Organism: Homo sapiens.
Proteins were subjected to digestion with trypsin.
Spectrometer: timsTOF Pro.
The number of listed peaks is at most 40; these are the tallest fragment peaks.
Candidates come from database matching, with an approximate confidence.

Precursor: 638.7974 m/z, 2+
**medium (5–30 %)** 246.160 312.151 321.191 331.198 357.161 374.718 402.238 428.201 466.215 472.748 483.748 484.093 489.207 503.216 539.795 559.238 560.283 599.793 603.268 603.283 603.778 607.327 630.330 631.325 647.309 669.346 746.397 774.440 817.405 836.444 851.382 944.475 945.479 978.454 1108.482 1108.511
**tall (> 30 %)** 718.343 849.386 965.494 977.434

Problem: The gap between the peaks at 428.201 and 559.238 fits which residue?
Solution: For a gap of 131.037, the match is methionine (M), with residue mass 131.040.

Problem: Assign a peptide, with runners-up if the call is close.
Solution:
  APMQMASAQDAR, very high, 99%

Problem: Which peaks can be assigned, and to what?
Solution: 246.160: y2, 560.283: y5, 647.309: y6, 718.343: y7, 849.386: y8, 977.434: y9, 1108.482: y10, 603.268: y11(2+), 428.201: b4, 559.238: b5

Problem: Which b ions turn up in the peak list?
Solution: b4 and b5.

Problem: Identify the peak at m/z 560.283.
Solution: What appears at m/z 560.283 is y5, namely the last 5 residues (AQDAR), charge 1+.

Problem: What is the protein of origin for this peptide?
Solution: Ras-related protein Rab-3C (RAB3C, Q96E17), residues 5 to 16.